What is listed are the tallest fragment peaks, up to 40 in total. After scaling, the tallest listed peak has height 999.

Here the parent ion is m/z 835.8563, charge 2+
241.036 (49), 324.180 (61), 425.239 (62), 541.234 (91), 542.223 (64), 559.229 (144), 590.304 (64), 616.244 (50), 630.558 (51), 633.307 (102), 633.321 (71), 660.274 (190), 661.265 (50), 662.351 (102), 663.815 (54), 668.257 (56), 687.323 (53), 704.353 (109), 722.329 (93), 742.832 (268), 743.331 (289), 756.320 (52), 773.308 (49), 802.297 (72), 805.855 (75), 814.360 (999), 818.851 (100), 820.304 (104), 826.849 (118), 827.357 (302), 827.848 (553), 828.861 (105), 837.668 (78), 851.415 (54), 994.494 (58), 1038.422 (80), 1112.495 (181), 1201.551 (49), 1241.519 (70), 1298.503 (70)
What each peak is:
y5 633.321
y6 704.353
y7 851.415
y9 1112.495
y10 1241.519
y12++ 742.832
b5 559.229
b6 660.274
b7 820.304
b9 1038.422
y6-NH3 687.323
b5-H2O 541.234
b7-H2O 802.297
b12-H2O++ 668.257
precursor-H2O++ 826.849
precursor-NH3++ 827.357
y12++ M+1 743.331
Proposed peptides:
1. ADDKETC[Carbamidomethyl]FAEEGK[Carbamyl]K, 0.35
Neutral mass: 1669.698 Da

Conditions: Washed sperm were sonicated in lysis buffer, and protein was quantified by BCA and digested with trypsin. Peptides were separated on a 25 cm C18 column with a nanoElute UHPLC and analysed label-free on a timsTOF Pro in PASEF mode. Recorded for this sample: organism: Macaca fascicularis; material: sperm. Digestion was done with trypsin. Acquisition instrument: timsTOF Pro.